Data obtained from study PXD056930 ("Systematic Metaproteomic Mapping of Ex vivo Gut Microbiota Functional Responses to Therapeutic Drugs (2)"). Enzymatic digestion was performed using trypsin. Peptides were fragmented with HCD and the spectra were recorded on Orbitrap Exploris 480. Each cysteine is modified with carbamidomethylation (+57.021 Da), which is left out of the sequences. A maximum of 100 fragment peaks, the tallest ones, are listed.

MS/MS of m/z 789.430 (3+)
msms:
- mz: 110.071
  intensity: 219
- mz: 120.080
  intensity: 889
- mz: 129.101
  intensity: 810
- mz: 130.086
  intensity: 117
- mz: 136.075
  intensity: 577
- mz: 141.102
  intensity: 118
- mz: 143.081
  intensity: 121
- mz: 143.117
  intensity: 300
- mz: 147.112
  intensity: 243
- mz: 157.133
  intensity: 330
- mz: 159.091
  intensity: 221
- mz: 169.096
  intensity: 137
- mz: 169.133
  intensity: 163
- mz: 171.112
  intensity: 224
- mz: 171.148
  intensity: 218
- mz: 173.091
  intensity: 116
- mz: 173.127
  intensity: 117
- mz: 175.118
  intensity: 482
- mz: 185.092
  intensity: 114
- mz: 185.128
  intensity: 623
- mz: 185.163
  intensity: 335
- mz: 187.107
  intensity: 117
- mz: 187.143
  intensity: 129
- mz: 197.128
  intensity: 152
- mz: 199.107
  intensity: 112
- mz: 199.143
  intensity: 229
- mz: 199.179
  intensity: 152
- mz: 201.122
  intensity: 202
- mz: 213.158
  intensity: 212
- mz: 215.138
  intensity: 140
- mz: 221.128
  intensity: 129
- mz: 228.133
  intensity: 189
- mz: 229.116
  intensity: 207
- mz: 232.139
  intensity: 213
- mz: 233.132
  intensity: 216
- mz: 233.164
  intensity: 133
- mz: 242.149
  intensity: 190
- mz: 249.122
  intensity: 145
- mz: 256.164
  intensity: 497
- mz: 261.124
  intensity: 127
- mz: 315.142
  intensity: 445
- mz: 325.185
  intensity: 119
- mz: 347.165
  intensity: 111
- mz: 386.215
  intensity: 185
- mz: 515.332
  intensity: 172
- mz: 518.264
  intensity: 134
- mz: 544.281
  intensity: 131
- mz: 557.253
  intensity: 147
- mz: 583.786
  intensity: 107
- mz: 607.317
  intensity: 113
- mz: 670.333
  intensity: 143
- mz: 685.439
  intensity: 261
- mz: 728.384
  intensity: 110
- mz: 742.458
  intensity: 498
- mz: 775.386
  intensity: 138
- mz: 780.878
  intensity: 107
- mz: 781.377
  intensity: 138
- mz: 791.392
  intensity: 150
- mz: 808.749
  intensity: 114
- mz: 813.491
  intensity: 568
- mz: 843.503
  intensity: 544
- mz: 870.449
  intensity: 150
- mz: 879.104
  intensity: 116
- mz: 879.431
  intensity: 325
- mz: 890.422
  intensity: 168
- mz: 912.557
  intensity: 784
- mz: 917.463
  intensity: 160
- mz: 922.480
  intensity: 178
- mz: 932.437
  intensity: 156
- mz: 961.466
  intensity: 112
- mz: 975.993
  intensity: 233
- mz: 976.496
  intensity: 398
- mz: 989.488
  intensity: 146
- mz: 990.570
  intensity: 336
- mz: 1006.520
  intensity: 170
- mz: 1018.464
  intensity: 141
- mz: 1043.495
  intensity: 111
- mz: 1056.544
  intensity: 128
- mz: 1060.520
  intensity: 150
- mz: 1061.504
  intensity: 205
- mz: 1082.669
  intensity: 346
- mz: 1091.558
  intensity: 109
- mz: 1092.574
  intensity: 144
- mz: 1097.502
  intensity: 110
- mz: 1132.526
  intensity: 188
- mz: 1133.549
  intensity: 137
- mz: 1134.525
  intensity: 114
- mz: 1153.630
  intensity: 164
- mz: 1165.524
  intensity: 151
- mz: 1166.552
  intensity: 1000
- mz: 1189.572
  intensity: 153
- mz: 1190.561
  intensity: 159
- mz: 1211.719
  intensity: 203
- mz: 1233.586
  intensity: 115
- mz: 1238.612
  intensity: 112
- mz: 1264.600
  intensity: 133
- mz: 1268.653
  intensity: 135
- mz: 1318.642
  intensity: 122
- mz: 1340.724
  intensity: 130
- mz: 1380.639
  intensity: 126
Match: LAAVGDKVTDKDYFGTGLGIAVR
Confidence: 0.90
Next best: none in contention
Modified residues: none
Explained intensity: 27%
Bond coverage: 10 of 22
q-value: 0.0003
Observed mass: 2365.268 Da
Marked peaks: 120.080 is imm(F) | 136.075 is imm(Y) | 157.133 is a2 | 175.118 is y1 | 185.128 is b2 | 228.133 is internal AVG | 242.149 is internal AAV | 256.164 is b3 | 515.332 is y5 | 607.317 is b12^2 | 685.439 is y7 | 843.503 is y9 | 917.463 is b18-H2O^2 | 990.570 is y10 | 1006.520 is y19^2 | 1091.558 is y21^2 | 1153.630 is y11 | 1268.653 is y12